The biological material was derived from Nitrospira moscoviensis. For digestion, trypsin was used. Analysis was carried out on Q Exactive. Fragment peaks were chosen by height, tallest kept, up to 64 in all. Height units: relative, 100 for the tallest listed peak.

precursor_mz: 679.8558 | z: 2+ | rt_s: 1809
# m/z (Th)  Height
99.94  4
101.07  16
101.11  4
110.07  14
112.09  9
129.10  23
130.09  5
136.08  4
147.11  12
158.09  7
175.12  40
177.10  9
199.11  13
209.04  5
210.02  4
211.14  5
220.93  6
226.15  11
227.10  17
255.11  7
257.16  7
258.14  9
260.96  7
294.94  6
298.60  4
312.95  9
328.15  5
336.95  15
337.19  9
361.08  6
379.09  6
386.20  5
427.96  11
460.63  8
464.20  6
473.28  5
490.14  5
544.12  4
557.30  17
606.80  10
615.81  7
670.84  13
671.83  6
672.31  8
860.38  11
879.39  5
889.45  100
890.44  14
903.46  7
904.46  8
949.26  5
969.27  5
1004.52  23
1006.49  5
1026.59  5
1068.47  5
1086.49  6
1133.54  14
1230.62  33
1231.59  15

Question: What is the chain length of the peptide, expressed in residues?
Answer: The peptide has 12 residues.

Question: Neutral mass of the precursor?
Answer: 1357.697 Da; that is (m/z − 1.00728) times 2.

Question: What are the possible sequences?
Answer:
#1 KPETGMIEQAVR (confidence 0.99)

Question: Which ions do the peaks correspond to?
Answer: 175.12 is y1; 473.28 is y4; 903.46 is y8; 1004.52 is y9; 1133.54 is y10; 1230.62 is y11; 615.81 is y11++; 226.15 is b2; 158.09 is y1-NH3; 257.16 is y2-NH3; 606.80 is y11-H2O++; 337.19 is b3-H2O; 1068.47 is b10-NH3; 101.11 is a1; 670.84 is precursor-H2O++; 328.15 is int. PET; 101.07 is imm. Q; 112.09 is imm. R-NH3; 904.46 is y8 M+1

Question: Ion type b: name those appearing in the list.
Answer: b2.

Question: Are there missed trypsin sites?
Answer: There are none.

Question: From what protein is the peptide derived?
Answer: lipopolysaccharide heptosyltransferase II (gmhB, A0A0K2GGF9), residues 490 to 501.

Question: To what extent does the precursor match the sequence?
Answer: The deviation from the calculated m/z of 679.8585 is -3.9 ppm.